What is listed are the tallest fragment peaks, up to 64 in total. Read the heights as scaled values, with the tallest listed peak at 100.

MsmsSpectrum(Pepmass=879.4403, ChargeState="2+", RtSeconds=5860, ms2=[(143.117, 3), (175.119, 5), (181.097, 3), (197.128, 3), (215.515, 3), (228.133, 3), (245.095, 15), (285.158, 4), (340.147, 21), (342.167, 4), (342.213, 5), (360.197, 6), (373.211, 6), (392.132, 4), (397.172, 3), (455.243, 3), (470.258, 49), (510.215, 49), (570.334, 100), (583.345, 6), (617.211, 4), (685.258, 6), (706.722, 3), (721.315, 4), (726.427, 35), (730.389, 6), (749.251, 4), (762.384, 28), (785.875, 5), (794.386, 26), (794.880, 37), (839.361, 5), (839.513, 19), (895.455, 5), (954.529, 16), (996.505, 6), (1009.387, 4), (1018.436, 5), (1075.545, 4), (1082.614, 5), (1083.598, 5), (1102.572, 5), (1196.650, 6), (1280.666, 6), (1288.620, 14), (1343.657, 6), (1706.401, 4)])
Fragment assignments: y1 (175.119) | y3 (360.197) | y5 (570.334) | y7 (726.427) | y8 (839.513) | y9 (954.529) | y10 (1082.614) | y11 (1196.650) | y12 (1343.657) | y14 2+ (794.386) | y14-CH4SO 2+ (762.384) | y14-NH3 2+ (785.875) | a2 (143.117) | int VP (197.128) | int PM(+15.99) (245.095) | int PM(+15.99)M(+15.99) (392.132) | y14 2+ iso1 (794.880)
Candidate: GIPM(+15.99)M(+15.99)NQDIGVPLGQR [99%]
Molecular formula: C73H124N22O24S2 | Theoretical neutral mass: 1756.8600 Da | Mass error: +3.4 ppm | Cleavages seen: 10 of 15 | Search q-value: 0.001 | Order taken from the database: G1-I2, P3-M4, G10-V11, P12-L13, G14-Q15

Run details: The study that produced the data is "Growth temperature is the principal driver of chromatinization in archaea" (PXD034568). Sample conditions: organism: Methanomassiliicoccus luminyensis; strain: DSM 25720; material: cells; extract: whole cell extract; time: 10 days growth. Digestion of the proteins employed trypsin. Fragmentation by HCD; spectra measured on Q Exactive.